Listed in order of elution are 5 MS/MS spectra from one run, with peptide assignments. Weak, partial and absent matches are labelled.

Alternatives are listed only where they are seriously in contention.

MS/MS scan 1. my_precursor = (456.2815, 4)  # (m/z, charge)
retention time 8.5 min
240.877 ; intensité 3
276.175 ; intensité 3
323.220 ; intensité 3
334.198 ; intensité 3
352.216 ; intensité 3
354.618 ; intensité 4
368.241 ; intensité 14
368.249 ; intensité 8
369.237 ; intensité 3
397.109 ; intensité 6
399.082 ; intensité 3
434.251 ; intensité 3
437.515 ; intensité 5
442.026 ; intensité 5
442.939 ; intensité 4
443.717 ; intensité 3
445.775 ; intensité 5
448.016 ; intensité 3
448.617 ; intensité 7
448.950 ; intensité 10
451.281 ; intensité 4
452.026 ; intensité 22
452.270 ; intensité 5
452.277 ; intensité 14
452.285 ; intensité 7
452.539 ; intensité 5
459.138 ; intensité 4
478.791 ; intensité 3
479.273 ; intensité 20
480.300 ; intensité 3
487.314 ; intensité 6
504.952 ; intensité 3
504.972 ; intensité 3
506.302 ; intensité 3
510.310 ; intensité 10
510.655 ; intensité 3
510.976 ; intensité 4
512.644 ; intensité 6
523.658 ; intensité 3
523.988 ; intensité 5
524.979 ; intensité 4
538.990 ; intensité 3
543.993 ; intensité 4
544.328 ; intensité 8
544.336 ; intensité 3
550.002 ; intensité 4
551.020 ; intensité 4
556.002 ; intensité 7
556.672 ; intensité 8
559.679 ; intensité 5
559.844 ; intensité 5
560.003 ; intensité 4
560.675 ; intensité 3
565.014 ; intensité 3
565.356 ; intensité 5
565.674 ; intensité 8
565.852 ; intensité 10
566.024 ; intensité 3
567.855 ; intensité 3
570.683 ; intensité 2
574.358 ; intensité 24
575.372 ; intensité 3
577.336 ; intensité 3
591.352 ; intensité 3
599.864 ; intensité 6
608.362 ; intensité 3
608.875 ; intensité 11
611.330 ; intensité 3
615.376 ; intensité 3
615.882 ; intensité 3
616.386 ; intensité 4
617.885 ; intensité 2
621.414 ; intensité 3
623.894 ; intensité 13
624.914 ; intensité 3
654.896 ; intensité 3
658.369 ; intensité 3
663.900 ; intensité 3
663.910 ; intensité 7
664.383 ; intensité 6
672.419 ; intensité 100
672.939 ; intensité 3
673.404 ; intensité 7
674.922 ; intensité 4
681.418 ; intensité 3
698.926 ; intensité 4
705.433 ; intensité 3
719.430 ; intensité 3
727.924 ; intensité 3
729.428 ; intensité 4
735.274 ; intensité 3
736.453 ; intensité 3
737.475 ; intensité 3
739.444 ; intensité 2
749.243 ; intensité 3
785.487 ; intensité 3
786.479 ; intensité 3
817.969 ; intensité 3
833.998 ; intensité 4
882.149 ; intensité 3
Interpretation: RPPQPVKGRVVRASFK (99%)
Share of listed intensity explained: 47% | Measured neutral mass: 1821.097 Da
Ion assignments:
a3	323.220
y12+++	448.617
y12+++ M+1	448.950
a4	451.281
parent-NH3++++	452.026
parent-NH3++++ M+1	452.277
b4	479.273
y9++	510.310
y14+++	523.658
y14+++ M+1	523.988
y15+++	556.002
y10-H2O++	565.356
y10-NH3++	565.852
y10++	574.358
y5	608.362
y11-NH3++	615.376
y11-NH3++ M+1	615.882
y11-NH3++ M+2	616.386
y11++	623.894
b6-NH3	658.369
y12-NH3++	663.900
y12++	672.419
y13-NH3++	727.924
y13++	736.453
b7-H2O	785.487

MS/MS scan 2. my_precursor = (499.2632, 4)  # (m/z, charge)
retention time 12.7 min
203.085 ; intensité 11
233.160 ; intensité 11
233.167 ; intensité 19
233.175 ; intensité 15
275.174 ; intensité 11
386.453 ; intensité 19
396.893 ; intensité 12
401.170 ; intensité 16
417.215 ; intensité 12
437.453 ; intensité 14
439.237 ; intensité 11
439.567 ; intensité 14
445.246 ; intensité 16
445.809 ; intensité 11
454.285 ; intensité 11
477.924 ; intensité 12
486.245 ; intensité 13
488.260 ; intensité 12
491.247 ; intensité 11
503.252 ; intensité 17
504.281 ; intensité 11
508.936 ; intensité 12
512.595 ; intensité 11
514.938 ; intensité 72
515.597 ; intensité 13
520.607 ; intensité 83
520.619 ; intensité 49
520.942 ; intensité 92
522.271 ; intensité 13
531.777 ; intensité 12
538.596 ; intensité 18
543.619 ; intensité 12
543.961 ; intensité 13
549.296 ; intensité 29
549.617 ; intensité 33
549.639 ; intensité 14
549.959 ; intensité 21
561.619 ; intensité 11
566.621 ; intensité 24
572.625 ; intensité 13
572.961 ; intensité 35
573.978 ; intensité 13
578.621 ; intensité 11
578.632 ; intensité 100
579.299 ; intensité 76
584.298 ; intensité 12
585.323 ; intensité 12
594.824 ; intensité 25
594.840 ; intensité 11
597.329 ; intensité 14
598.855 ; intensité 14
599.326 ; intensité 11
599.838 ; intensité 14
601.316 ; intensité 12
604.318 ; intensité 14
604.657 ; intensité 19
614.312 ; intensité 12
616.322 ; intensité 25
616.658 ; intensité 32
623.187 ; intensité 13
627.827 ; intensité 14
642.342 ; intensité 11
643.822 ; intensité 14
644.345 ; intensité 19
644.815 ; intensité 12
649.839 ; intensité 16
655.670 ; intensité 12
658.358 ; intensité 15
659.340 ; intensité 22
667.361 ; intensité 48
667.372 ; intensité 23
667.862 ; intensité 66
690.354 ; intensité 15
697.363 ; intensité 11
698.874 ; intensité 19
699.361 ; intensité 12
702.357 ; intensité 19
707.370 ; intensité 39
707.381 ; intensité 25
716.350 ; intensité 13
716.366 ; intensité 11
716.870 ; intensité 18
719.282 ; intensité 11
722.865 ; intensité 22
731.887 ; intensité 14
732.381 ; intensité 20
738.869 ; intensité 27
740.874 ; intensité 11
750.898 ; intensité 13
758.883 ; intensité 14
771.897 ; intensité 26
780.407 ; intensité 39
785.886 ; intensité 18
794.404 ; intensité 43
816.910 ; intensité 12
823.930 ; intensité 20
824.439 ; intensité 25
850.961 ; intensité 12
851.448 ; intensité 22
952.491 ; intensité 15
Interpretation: FLSSPEHVNRPINGNGKQ (99%)
Share of listed intensity explained: 35% | Measured neutral mass: 1993.024 Da
Ion assignments:
a2	233.167
y2	275.174
SSPE internal	401.170
b4-H2O	417.215
y12+++	445.246
y13+++	488.260
y5	503.252
y14+++	520.607
y14+++ M+1	520.942
y10++	549.296
y15+++	549.617
y16+++	578.632
b10++	584.298
y17+++	616.322
b17+++	616.658
y12++	667.361
y12++ M+1	667.862
y13-H2O++	722.865
y13++	731.887
y14-NH3++	771.897
y14++	780.407
y15++	823.930

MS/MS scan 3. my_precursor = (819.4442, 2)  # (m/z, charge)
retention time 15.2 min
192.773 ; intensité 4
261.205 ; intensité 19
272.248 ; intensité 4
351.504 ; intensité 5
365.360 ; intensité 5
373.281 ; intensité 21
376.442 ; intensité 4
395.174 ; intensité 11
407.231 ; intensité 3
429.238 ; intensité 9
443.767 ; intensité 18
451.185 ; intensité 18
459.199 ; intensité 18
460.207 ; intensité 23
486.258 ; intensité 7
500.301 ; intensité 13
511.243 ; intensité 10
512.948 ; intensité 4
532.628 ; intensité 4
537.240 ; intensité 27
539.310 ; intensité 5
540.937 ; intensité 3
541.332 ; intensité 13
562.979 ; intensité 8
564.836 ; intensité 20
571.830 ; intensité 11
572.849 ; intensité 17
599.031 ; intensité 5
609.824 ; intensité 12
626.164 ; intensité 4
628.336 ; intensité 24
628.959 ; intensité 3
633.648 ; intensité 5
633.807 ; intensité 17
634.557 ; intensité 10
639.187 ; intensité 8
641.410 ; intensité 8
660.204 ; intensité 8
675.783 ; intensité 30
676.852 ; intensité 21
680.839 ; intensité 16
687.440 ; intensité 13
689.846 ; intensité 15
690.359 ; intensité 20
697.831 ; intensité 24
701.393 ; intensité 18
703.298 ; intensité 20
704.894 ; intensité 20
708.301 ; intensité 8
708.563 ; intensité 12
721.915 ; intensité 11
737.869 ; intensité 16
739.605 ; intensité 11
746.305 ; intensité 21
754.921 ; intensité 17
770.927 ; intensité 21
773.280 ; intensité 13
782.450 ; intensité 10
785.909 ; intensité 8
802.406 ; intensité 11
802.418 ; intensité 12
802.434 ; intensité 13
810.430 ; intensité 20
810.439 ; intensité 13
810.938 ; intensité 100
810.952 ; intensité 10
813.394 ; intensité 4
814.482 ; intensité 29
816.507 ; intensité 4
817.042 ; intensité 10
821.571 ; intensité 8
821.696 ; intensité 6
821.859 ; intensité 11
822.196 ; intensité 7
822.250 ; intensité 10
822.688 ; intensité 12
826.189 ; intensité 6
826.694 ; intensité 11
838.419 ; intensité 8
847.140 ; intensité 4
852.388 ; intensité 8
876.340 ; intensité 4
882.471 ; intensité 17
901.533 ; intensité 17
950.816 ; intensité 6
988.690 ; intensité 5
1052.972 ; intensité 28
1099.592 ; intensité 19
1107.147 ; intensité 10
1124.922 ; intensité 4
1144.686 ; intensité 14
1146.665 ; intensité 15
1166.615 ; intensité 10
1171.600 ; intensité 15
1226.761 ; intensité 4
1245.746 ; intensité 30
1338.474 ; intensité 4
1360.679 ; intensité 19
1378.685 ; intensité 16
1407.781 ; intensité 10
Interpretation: ETYTNKDVDKALLK (99%)
Share of listed intensity explained: 13% | Measured neutral mass: 1636.874 Da
Ion assignments:
y3	373.281
b12-H2O++	680.839
y6	687.440
b12++	689.846
b13-NH3++	737.869
y13++	754.921
parent-H2O++	810.439
y8	901.533
b12-H2O	1360.679
b12	1378.685
y12	1407.781

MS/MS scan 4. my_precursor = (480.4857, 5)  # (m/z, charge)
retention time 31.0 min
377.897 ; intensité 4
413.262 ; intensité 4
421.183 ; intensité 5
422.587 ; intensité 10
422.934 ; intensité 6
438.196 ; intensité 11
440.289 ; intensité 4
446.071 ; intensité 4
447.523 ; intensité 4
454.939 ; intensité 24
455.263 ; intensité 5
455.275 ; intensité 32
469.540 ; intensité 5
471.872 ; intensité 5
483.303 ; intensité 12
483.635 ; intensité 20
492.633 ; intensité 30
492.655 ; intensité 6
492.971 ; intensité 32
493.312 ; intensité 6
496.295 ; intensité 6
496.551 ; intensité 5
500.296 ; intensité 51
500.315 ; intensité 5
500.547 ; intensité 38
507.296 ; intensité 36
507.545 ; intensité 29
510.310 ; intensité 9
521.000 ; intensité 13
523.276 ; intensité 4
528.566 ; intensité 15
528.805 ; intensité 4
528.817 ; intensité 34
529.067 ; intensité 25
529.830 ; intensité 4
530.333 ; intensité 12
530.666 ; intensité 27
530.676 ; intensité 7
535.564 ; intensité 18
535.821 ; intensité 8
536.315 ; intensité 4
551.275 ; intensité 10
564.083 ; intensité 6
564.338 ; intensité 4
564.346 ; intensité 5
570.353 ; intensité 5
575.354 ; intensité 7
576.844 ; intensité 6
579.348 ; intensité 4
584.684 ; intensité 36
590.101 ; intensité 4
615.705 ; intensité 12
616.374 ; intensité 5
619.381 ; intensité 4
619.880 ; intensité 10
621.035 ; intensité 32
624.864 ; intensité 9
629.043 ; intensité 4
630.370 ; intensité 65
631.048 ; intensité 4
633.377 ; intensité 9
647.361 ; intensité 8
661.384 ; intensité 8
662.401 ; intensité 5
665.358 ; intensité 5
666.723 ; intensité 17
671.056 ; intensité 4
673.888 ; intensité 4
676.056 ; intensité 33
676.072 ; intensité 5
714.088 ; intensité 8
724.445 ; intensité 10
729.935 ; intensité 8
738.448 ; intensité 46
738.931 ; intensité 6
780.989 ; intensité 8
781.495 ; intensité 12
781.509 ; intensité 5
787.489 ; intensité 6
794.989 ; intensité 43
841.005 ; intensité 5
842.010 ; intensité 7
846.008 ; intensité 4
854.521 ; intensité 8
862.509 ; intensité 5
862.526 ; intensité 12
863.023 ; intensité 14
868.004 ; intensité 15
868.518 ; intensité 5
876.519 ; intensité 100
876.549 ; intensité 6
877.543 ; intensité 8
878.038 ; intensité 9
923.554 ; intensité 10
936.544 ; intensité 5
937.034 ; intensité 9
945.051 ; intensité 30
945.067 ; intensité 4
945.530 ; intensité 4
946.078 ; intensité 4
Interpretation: (+42.01)-AEARKRRELLPLIYHHLLQ (70%)
Measured neutral mass: 2397.392 Da
Ion assignments:
b10+++	422.587
b11+++	454.939
b11+++ M+1	455.275
b12+++	492.633
b12+++ M+1	492.971
y4	510.310
b13+++	530.333
IYHH internal	551.275
KRRE internal	570.353
b14+++	584.684
b10-NH3++	624.864
b15+++	630.370
b10++	633.377
y5	647.361
b16+++	676.056
b12-NH3++	729.935
b12++	738.448
b13++	794.989
b14-NH3++	868.004
b14++	876.519
b15-NH3++	936.544
b15++	945.051

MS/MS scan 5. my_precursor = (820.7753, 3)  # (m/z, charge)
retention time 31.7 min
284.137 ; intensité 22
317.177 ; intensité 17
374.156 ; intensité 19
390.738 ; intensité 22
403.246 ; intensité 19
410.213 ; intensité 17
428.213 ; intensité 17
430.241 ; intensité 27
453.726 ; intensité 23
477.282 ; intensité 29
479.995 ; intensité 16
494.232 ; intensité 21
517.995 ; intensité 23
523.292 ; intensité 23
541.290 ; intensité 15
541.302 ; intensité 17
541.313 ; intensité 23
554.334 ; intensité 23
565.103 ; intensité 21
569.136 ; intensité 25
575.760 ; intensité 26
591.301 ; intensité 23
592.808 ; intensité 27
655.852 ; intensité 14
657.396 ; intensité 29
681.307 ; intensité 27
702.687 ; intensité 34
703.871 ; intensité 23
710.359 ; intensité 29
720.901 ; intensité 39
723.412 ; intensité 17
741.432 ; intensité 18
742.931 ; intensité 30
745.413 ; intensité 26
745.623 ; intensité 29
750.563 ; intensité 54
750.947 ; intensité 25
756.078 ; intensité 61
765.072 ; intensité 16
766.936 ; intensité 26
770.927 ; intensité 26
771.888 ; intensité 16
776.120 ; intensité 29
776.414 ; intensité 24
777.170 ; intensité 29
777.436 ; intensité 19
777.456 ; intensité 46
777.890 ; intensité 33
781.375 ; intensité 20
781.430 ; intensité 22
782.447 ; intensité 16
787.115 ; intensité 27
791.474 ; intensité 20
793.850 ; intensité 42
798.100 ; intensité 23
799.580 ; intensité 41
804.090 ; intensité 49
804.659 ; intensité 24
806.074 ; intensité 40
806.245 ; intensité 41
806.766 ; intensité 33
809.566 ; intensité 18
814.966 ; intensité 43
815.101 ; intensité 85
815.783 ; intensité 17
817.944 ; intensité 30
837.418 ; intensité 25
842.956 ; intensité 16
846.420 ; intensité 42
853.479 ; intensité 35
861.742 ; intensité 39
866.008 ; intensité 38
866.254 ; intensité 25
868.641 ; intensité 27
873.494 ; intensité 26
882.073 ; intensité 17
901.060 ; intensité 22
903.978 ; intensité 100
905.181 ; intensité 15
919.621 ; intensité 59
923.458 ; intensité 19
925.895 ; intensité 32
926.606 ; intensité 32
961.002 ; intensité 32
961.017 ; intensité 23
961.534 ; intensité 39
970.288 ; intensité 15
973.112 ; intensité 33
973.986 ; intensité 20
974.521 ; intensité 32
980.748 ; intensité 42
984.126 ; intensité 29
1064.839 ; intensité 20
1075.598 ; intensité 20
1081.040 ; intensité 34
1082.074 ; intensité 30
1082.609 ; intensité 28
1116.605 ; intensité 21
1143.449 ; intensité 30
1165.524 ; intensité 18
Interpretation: EVAQLIQGGRLINYEMSKRPSA (90%)
Share of listed intensity explained: 14% | Measured neutral mass: 2459.304 Da
Ion assignments:
b4-H2O	410.213
b4	428.213
y4	430.241
b5-H2O	523.292
b5	541.302
y5-NH3	541.313
y7	776.414
b7	782.447
parent-NH3+++	815.101
b15++	842.956
y16++	903.978
y20++	1116.605
y10-NH3	1165.524

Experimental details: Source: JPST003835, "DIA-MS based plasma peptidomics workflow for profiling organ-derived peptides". The sample comes from Mus musculus. Conditions of this sample: material: liver; extract: endogenous peptide extract. There was no protease digestion in this experiment. Spectra from timsTOF HT.